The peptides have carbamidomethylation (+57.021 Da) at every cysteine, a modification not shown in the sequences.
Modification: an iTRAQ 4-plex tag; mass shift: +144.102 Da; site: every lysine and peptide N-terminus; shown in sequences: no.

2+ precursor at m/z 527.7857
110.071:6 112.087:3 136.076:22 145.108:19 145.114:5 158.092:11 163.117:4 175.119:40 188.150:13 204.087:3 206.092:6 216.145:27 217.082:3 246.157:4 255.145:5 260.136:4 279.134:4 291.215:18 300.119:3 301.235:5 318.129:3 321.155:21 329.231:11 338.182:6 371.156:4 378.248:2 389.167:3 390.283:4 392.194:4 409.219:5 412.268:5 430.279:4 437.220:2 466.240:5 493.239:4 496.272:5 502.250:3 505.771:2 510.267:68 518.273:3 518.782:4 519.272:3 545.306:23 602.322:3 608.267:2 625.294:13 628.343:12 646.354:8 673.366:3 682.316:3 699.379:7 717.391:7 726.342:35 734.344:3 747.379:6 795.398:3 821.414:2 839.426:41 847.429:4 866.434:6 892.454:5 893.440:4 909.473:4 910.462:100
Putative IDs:
1. AITDTAYR (prob. 99%)
Mods: only the fixed ones
Calculated monoisotopic mass: 1053.5577 Da
Error: -0.8 ppm
Explained intensity: 65%
Neutral mass: 1053.557 Da
Cleavage: one end was not made by the enzyme
Order not shown by the fragments: none
Explained peaks: [(175.119, "y1"), (338.182, "y2"), (409.219, "y3"), (510.267, "y4"), (625.294, "y5"), (726.342, "y6"), (839.426, "y7"), (216.145, "b1"), (329.231, "b2"), (430.279, "b3"), (545.306, "b4"), (646.354, "b5"), (717.391, "b6"), (158.092, "y1-17"), (321.155, "y2-17"), (392.194, "y3-17"), (493.239, "y4-17"), (608.267, "y5-17"), (821.414, "y7-18"), (412.268, "b3-18"), (628.343, "b5-18"), (699.379, "b6-18"), (188.150, "a1"), (301.235, "a2"), (518.782, "precursor-18^2+"), (519.272, "precursor-17^2+"), (217.082, "internal TD"), (300.119, "internal TDT-18"), (318.129, "internal TDT"), (389.167, "internal TDTA"), (112.087, "imm R-17"), (136.076, "imm Y"), (145.108, "intact tag")]

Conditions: The sample was prepared from Mus musculus. Sample details: material: sperm; itraq mix: Cmtm4 knockout and wild type. Proteolytic enzyme: trypsin. Data acquired on Q Exactive.